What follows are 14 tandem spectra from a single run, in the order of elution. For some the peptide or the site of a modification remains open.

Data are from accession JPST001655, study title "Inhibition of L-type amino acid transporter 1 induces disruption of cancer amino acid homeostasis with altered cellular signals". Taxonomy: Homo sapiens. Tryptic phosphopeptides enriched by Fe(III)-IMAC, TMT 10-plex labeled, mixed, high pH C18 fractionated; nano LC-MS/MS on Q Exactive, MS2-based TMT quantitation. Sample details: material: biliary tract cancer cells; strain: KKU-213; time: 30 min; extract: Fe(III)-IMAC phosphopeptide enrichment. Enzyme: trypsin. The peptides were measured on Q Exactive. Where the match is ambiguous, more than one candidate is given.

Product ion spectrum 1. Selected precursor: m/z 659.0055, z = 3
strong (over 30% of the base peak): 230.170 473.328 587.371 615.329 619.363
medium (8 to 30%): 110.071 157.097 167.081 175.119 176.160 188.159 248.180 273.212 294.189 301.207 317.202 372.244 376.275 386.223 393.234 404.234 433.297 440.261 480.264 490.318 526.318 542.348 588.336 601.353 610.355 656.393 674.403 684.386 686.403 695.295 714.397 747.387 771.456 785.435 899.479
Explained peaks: 230.170 intact tag | 294.189 y(4)++ | 317.202 b(1) | 376.275 y(1) | 386.223 b(2)-H2O | 404.234 b(2) | 433.297 y(2) | 490.318 y(3) | 587.371 y(4) | 615.329 b(4) | 656.393 y(5)-H3PO4 | 686.403 a(5) | 714.397 b(5) | 785.435 b(6) | 899.479 b(7)
Rank 1: (tmt)-SSPNVANQPPS(ph)PGGK(tmt) 99%
Calculated mass: 1973.9978 Da | Intensity explained: 50% | Bonds covered: 10 of 14 | Organism: Homo sapiens | Order not fixed by the main ion series: P3-N4, Q8-S11

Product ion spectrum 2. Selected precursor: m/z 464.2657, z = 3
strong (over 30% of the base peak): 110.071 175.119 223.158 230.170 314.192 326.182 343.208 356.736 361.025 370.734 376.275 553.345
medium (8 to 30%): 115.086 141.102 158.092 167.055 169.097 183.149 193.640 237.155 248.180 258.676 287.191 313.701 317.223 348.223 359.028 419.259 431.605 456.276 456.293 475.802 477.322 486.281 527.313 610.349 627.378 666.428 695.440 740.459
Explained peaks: 141.102 internal-PA-CO | 158.092 y(1)-NH3 | 169.097 internal-PA | 175.119 y(1) | 193.640 b(1)++ | 230.170 intact tag | 237.155 b(2)++ | 314.192 b(4)-H3PO4++ | 326.182 y(3)-NH3 | 343.208 y(3) | 370.734 b(5)-H3PO4++ | 419.259 b(6)-H3PO4++ | 431.605 parent-H3PO4+++ | 456.276 b(2)-NH3 | 456.293 y(4) | 475.802 b(7)-H3PO4++ | 527.313 b(3)-NH3 | 553.345 y(5) | 627.378 b(4)-H3PO4 | 666.428 y(6) | 740.459 b(5)-H3PO4
Rank 1: (tmt)-RSAT(ph)LPLPAR 98%
Calculated mass: 1389.7696 Da | Intensity explained: 60% | Bonds covered: 7 of 9 | Organism: Homo sapiens | Order not fixed by the main ion series: A3-T4, P8-A9

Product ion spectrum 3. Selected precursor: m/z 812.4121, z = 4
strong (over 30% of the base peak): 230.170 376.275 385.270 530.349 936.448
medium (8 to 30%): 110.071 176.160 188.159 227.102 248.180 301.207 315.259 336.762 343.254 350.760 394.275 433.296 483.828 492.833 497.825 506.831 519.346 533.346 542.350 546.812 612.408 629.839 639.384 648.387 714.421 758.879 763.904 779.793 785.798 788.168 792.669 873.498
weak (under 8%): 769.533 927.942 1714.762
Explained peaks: 227.102 internal-PE | 230.170 intact tag | 315.259 a(1) | 343.254 b(1) | 350.760 b(2)++ | 376.275 y(1) | 385.270 b(3)-H3PO4++ | 433.296 y(2) | 497.825 b(5)-H3PO4++ | 530.349 y(3) | 533.346 b(6)-H3PO4++ | 546.812 b(5)++ | 629.839 y(9)++ | 639.384 b(8)-H3PO4++ | 758.879 y(11)++ | 769.533 b(3)-H3PO4 | 873.498 y(6) | 927.942 y(14)-NH3++ | 936.448 y(14)++
Rank 1: (tmt)-LK(tmt)S(ph)PQAPDPEEEENRDSQQPGK(tmt) 99%
Calculated mass: 3245.6174 Da | Intensity explained: 67% | Bonds covered: 10 of 21 | Organism: Homo sapiens | Order not fixed by the main ion series: S3-Q5, A6-D8, P9-E11, N14-D16, S17-Q19

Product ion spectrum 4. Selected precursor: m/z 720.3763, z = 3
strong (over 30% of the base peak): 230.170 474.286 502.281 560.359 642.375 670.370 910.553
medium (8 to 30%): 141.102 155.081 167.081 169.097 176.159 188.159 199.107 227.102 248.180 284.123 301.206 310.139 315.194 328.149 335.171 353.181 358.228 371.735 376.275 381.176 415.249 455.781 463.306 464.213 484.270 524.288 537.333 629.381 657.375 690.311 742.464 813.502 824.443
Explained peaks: 141.102 internal-PA-CO | 155.081 internal-PG | 169.097 internal-PA | 199.107 internal-TP | 227.102 internal-PE | 230.170 intact tag | 284.123 internal-GPE | 301.206 b(1) | 310.139 internal-PET-H2O | 315.194 y(4)-H3PO4++ | 328.149 internal-PET | 353.181 internal-SPAP | 358.228 b(2) | 371.735 y(5)-H3PO4++ | 376.275 y(1) | 381.176 internal-PGPE | 415.249 b(3) | 455.781 y(7)-H3PO4++ | 463.306 y(2) | 474.286 a(4) | 484.270 b(4)-H2O | 502.281 b(4) | 560.359 y(3) | 629.381 y(4)-H3PO4 | 642.375 a(6) | 670.370 b(6) | 742.464 y(5)-H3PO4 | 813.502 y(6)-H3PO4 | 824.443 b(8) | 910.553 y(7)-H3PO4
Rank 1: (tmt)-AGGSPAPGPETPAIS(ph)PSK(tmt) 99%
Calculated mass: 2158.1077 Da | Intensity explained: 86% | Bonds covered: 9 of 17 | Organism: Homo sapiens | Order not fixed by the main ion series: P5-A6, P7-G8, P9-S15

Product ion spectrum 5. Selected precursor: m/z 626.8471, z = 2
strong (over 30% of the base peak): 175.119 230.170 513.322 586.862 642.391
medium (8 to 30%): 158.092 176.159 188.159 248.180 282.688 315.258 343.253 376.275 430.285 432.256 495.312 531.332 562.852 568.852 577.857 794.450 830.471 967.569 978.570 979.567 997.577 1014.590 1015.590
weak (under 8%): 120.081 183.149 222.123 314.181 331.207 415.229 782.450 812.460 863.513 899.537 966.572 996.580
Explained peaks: 158.092 y(1)-NH3 | 175.119 y(1) | 230.170 intact tag | 314.181 y(3)-NH3 | 315.258 a(1) | 331.207 y(3) | 343.253 b(1) | 415.229 y(4)-NH3 | 430.285 b(2) | 432.256 y(4) | 513.322 b(3)-H3PO4 | 577.857 parent-H3PO4++ | 642.391 y(6) | 812.460 y(8)-H3PO4
Rank 1: (tmt)-IST(ph)PLTGVR 99%
Calculated mass: 1251.6791 Da | Intensity explained: 52% | Bonds covered: 6 of 8 | Organism: Homo sapiens | Order not fixed by the main ion series: P4-L5, G7-V8

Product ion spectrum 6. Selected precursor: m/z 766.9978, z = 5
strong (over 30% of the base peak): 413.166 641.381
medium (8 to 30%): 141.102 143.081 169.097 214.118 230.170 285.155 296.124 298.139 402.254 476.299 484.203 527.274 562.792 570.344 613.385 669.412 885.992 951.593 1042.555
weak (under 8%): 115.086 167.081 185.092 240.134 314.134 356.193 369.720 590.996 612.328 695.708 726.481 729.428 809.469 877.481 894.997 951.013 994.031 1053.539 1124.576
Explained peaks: 115.086 internal-AA-CO | 141.102 internal-AP-CO | 143.081 internal-AA | 167.081 internal-PS-H2O | 169.097 internal-AP | 185.092 internal-PS | 214.118 internal-AAA | 230.170 intact tag | 240.134 internal-APA | 285.155 internal-AAAA | 296.124 internal-PSE-H2O | 298.139 internal-PAE | 314.134 internal-PSE | 402.254 b(2) | 413.166 internal-PAED | 476.299 y(6)++ | 484.203 internal-PAEDA | 570.344 b(4) | 613.385 a(5) | 641.381 b(5) | 726.481 y(4) | 729.428 y(11)-H3PO4++ | 809.469 b(7) | 885.992 y(14)-H3PO4++ | 951.593 y(6) | 994.031 y(16)-H3PO4++ | 1042.555 y(17)-H3PO4++ | 1053.539 b(9) | 1124.576 b(10)
Rank 1: (tmt)-TAPAAPAEDAVAAAAAAPSEPSEPSRPS(ph)PQPK(tmt)PR 70%; (tmt)-TAPAAPAEDAVAAAAAAPSEPSEPS(ph)RPSPQPK(tmt)PR 15%
Organism: Homo sapiens

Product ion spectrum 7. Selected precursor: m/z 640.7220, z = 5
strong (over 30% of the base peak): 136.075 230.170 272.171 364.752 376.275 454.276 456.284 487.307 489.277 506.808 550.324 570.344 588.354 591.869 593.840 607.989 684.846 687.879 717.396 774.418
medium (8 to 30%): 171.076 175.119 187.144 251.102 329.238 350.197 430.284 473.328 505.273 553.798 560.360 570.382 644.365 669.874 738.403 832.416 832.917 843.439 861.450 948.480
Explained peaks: 136.075 imm Y | 230.170 intact tag | 329.238 b(1) | 364.752 y(4)++ | 376.275 y(1) | 430.284 b(2) | 456.284 y(7)-H3PO4++ | 487.307 b(3) | 505.273 y(7)++ | 506.808 y(8)-H3PO4++ | 550.324 y(9)-H3PO4++ | 560.360 a(4) | 570.344 b(4)-H2O | 588.354 b(4) | 593.840 y(10)-H3PO4++ | 644.365 y(11)-H3PO4++ | 687.879 y(12)-H3PO4++ | 717.396 b(5) | 738.403 y(13)-H3PO4++ | 774.418 b(6) | 843.439 b(7)-H2O | 861.450 b(7) | 948.480 b(8)
Rank 1: (tmt)-VTGTEGSSSTLVDYTSTSSTGGS(ph)PVRK(tmt) 95%
Calculated mass: 3198.5699 Da | Intensity explained: 61% | Bonds covered: 11 of 26 | Organism: Homo sapiens | Order not fixed by the main ion series: S9-T20, G21-S23, P24-R26

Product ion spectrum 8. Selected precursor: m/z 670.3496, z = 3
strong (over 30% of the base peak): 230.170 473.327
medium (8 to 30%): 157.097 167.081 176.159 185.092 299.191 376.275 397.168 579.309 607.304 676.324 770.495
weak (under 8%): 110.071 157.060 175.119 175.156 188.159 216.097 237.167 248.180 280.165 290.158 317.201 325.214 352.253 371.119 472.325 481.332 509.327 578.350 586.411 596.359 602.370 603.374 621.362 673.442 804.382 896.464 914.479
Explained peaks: 157.097 internal-PS-CO | 167.081 internal-PS-H2O | 185.092 internal-PS | 216.097 internal-SQ | 230.170 intact tag | 237.167 y(2)++ | 376.275 y(1) | 397.168 b(1) | 473.327 y(2) | 509.327 b(3)-H3PO4 | 579.309 a(3) | 586.411 y(3) | 596.359 b(4)-H3PO4 | 607.304 b(3) | 673.442 y(4) | 676.324 b(4)-H2O | 770.495 y(5) | 804.382 b(5)-H2O | 896.464 b(7)-H3PO4
Rank 1: (tmt)-S(ph)PLSQGDSSAPSLPK(tmt) 99%
Calculated mass: 2008.0284 Da | Intensity explained: 77% | Bonds covered: 7 of 14 | Organism: Homo sapiens | Order not fixed by the main ion series: P2-L3, S4-A10

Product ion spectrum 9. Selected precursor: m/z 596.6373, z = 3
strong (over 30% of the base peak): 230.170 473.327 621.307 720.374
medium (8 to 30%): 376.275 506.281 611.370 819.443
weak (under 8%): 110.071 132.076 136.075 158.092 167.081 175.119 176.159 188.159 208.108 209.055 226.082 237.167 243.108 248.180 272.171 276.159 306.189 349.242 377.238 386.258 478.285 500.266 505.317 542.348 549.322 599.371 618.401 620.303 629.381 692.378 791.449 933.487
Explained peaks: 230.170 intact tag | 237.167 y(2)++ | 243.108 internal-NQ | 349.242 a(1) | 376.275 y(1) | 377.238 b(1) | 473.327 y(2) | 478.285 a(2) | 506.281 b(2) | 542.348 y(3)-H3PO4 | 621.307 b(3) | 629.381 y(4)-H3PO4 | 692.378 a(4) | 720.374 b(4) | 791.449 a(5) | 819.443 b(5) | 933.487 b(6)
Rank 1: (tmt)-FEDVVNQSS(ph)PK(tmt) 90%; (tmt)-FEDVVNQS(ph)SPK(tmt) 5%
Calculated mass: 1786.8908 Da | Intensity explained: 77% | Bonds covered: 8 of 10 | Organism: Homo sapiens | Order not fixed by the main ion series: Q7-S9

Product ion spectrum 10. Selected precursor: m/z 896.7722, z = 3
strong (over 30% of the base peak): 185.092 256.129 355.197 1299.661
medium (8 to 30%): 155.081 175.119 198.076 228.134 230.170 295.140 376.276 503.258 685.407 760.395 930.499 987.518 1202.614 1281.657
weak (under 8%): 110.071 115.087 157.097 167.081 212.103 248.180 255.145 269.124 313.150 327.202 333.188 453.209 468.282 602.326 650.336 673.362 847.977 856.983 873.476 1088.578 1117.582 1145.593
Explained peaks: 155.081 internal-GP | 157.097 a(2) | 167.081 b(2)-H2O | 175.119 y(1) | 185.092 b(2) | 212.103 internal-PGG | 228.134 a(3) | 255.145 y(2)-NH3 | 256.129 b(3) | 313.150 internal-PGGT | 327.202 a(4) | 355.197 b(4) | 468.282 b(5) | 503.258 y(5) | 602.326 y(6) | 650.336 y(15)++ | 673.362 y(7) | 760.395 y(8) | 873.476 y(9) | 930.499 y(10) | 987.518 y(11) | 1088.578 y(12) | 1145.593 y(13) | 1202.614 y(14) | 1281.657 y(15)-H2O | 1299.661 y(15)
Rank 1: (ac)-AAAVLSGPS(ph)AGSAAGVPGGTGGLSAVSSGPR 35%; (ac)-AAAVLS(ph)GPSAGSAAGVPGGTGGLSAVSSGPR 35%; (ac)-AAAVLSGPSAGS(ph)AAGVPGGTGGLSAVSSGPR 30%
Organism: Homo sapiens

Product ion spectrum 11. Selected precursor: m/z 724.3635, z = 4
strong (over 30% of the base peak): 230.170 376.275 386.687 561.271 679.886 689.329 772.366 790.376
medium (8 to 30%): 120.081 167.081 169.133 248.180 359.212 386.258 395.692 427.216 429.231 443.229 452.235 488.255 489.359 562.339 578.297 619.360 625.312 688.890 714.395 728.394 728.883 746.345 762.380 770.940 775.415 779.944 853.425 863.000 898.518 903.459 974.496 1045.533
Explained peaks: 230.170 intact tag | 359.212 b(1) | 376.275 y(1) | 561.271 b(3) | 562.339 y(3) | 619.360 y(4) | 679.886 y(9)-H3PO4++ | 689.329 b(4) | 762.380 a(5) | 772.366 b(5)-H2O | 775.415 y(6)-H3PO4 | 790.376 b(5) | 903.459 b(6) | 974.496 b(7) | 1045.533 b(8)
Rank 1: (tmt)-ESDQTLAALLS(ph)PK(tmt)ES(ph)SGGEK(tmt) 60%; (tmt)-ESDQTLAALLS(ph)PK(tmt)ESS(ph)GGEK(tmt) 40%
Organism: Homo sapiens

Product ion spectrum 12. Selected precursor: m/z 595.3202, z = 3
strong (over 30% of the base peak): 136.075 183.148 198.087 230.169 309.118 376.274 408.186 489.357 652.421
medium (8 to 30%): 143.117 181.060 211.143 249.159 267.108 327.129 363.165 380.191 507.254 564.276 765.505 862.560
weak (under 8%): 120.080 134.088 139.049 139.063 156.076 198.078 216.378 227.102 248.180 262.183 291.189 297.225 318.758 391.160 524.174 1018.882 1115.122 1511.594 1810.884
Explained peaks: 136.075 imm Y | 230.169 intact tag | 327.129 b(3)-H3PO4 | 376.274 y(1) | 489.357 y(2) | 524.174 b(4) | 652.421 y(3) | 765.505 y(4) | 862.560 y(5)
Rank 1: (ac)-SS(ph)QVVGIEPLYIK(tmt) 80%; (ac)-S(ph)SQVVGIEPLYIK(tmt) 20%
Organism: Homo sapiens

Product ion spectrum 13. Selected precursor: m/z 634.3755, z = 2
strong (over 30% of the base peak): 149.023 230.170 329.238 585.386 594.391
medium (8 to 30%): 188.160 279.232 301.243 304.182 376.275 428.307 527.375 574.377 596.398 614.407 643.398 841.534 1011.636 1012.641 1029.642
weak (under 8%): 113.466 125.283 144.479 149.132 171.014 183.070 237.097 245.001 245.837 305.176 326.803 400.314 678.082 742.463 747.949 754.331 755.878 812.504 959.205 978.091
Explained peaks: 230.170 intact tag | 301.243 a(1) | 329.238 b(1) | 376.275 y(1) | 400.314 a(2) | 428.307 b(2) | 527.375 b(3) | 574.377 y(3) | 585.386 parent-H3PO4++ | 596.398 b(4)-H3PO4 | 643.398 y(4)-H3PO4 | 742.463 y(5)-H3PO4 | 841.534 y(6)-H3PO4
Rank 1: (tmt)-VVVS(ph)PTK(tmt) 98%
Calculated mass: 1266.7354 Da | Intensity explained: 48% | Bonds covered: 5 of 6 | Organism: Homo sapiens | Order not fixed by the main ion series: P5-T6

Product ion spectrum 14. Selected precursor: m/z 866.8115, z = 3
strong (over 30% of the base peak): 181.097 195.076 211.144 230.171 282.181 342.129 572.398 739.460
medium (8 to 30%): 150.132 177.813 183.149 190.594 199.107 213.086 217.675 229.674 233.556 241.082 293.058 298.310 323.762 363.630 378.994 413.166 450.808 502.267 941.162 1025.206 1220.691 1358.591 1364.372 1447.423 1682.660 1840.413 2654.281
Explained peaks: 230.171 intact tag | 241.082 b(2)-H2O | 282.181 internal-APL | 342.129 b(3)-H2O | 413.166 b(4)-H2O | 572.398 y(3) | 739.460 y(10)-H3PO4++
Rank 1: (ac)-SETAPLAPTIPAPAEK(tmt)T(ph)PVK(tmt) 60%; another sequence or form 40%